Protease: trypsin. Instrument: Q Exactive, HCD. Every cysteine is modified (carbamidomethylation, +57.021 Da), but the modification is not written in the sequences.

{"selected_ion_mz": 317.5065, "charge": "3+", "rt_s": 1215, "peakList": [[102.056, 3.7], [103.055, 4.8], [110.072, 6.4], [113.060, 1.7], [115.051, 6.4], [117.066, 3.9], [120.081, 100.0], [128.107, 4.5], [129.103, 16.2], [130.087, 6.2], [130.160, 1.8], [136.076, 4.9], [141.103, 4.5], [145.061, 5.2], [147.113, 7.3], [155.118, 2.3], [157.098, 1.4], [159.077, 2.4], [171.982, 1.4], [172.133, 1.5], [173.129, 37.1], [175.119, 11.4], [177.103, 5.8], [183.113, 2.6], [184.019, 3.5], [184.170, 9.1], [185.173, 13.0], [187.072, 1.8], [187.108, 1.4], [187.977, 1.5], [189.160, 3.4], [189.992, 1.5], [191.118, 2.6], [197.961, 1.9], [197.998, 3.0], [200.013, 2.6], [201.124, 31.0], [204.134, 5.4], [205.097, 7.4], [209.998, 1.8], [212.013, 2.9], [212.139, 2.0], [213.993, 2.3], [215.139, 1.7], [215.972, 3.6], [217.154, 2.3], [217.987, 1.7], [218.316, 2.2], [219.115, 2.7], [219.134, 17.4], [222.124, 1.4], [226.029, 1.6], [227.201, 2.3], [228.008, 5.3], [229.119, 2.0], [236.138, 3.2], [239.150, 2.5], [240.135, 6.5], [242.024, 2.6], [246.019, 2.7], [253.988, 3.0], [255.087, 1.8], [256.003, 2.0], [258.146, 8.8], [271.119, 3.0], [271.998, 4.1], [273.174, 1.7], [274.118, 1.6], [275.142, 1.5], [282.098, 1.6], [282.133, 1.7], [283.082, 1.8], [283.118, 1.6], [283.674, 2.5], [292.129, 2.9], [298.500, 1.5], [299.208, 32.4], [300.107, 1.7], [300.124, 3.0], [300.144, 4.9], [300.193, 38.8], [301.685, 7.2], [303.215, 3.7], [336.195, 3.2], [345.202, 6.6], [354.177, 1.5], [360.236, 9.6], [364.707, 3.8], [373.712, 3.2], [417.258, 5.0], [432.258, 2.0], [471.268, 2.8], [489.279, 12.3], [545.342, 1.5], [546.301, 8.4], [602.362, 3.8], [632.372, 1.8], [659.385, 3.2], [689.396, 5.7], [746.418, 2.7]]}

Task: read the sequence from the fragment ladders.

The precursor has m/z 317.5065 and charge 3+, which gives a neutral mass of 949.498 Da.

y fragments, read from the C-terminus, starting with one water and one proton (19.018):
y1 175.119: +156.101 = R
y? 417.258: +242.139 = a mass that would fit E + L/I, or K + N
y? 546.301: +129.043 = E
y? 659.385: +113.084 = L/I
y? 746.418: +87.033 = S
Remaining mass between the last y ion and MH+: 204.09 = a mass that would fit F + G

Here is the b series, read from the N-terminus and starting from a proton (1.007):
b2 205.097: +204.090 = a mass that would fit F + G
b3 292.129: +87.032 = S

What the steps support is <gap 204.090>SLE<gap 242.139>R; they leave the rest open. I and L are not distinguished.

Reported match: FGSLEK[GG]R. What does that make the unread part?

204.090 Da is FG, whose residues add up to 204.090.
242.139 Da is K[GG], whose residues add up to 242.138.
Calculated mass 949.498 Da; observed 949.498 Da.

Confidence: 0.95
Peak assignments: 102.056 -> Imm-E, 120.081 -> Imm-F, 175.119 -> y1, 177.103 -> a2, 205.097 -> b2, 240.135 -> int GSL-H2O, 258.146 -> int GSL, 274.118 -> b3-H2O, 292.129 -> b3, 364.707 -> y5-H2O²⁺, 373.712 -> y5²⁺, 417.258 -> y2, 546.301 -> y3, 659.385 -> y4, 746.418 -> y5